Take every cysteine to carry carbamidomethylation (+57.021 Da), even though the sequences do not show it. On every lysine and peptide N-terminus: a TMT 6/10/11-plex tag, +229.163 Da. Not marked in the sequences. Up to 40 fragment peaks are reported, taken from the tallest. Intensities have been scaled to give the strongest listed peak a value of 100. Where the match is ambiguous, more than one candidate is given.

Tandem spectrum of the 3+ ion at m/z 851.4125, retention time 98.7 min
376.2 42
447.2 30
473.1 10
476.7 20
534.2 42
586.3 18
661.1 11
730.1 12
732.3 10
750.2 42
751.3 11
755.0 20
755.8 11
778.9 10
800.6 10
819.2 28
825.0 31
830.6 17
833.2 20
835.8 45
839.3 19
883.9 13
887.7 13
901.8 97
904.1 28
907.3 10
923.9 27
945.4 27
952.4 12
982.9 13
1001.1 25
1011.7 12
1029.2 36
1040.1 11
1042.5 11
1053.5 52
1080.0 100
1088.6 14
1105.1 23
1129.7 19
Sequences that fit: {"ASYEFDSPFWDDISESAK": "90%"}
Molecular formula: C111[13C]8H168N22[15N]2O38 | Mass error: -0.1 ppm | Matched intensity: 51% | Bonds covered: 7 of 17 | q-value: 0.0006 | Protein match: Calcium/calmodulin-dependent protein kinase type 1B (Pnck, Q9QYK9) | Residues: 227-244 | Protein's organism: Mus musculus | Residues the ladder does not order: A1-S7, P8-W10, D11-I13
Peak annotations:
y1: 376.2
y2: 447.2
y3: 534.2
y5: 750.2
b7: 1029.2
b10++: 730.1
b13++: 901.8
b14++: 945.4
b16++: 1053.5
y5-H2O: 732.3
b11-H2O++: 778.9
b17-H2O++: 1080.0
y5 M+1: 751.3

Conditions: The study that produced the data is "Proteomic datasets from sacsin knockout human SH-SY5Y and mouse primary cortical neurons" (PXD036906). Species sampled: Mus musculus. The proteins had been digested by trypsin. Acquired with CID fragmentation. Fragment tolerance: 0.5 m/z.